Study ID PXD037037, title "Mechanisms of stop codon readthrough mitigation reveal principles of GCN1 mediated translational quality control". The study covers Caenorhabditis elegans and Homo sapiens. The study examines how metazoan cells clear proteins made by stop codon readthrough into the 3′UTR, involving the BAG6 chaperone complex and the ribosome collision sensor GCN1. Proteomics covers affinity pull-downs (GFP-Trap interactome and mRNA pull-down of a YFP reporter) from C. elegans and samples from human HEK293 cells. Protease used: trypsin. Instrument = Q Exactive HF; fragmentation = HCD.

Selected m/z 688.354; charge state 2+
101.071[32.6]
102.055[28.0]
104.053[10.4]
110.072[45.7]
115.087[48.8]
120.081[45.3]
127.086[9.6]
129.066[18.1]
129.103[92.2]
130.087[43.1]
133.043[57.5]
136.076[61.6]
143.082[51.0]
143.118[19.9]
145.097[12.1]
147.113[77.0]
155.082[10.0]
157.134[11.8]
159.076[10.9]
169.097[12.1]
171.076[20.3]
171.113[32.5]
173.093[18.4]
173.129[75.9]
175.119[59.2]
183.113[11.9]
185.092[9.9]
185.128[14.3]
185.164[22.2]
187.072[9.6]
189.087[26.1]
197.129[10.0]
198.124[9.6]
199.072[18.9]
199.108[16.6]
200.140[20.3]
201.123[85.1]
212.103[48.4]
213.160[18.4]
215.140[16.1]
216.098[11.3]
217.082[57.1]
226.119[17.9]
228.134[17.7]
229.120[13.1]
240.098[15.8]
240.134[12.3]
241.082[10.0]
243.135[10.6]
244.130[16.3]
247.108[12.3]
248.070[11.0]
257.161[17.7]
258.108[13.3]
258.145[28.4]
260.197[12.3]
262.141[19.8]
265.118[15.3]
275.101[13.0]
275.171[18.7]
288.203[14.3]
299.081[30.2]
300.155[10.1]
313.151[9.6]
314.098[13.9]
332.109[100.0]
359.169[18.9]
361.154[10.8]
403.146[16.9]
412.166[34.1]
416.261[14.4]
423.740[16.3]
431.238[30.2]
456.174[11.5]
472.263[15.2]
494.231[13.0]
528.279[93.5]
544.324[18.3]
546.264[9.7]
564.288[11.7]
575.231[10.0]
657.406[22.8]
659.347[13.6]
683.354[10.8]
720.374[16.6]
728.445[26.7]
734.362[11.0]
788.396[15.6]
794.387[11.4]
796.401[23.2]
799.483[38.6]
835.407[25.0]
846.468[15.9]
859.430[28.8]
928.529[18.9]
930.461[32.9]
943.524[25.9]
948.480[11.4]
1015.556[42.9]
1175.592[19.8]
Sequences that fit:
  SLC[+57.0215]SEAALQQIR (60%)
  SLC[+57.0215]SEAAIQQIR (40%)
Precursor neutral mass: 1374.693 Da
Ions assigned (best match): 101.071: imm(Q), 102.055: imm(E), 133.043: imm(C(cam)), 173.129: a2, 175.119: y1, 183.113: b2-H2O, 201.123: b2, 288.203: y2, 361.154: b3, 416.261: y3, 544.324: y4, 657.406: y5, 728.445: y6, 799.483: y7, 928.529: y8, 1015.556: y9, 1175.592: y10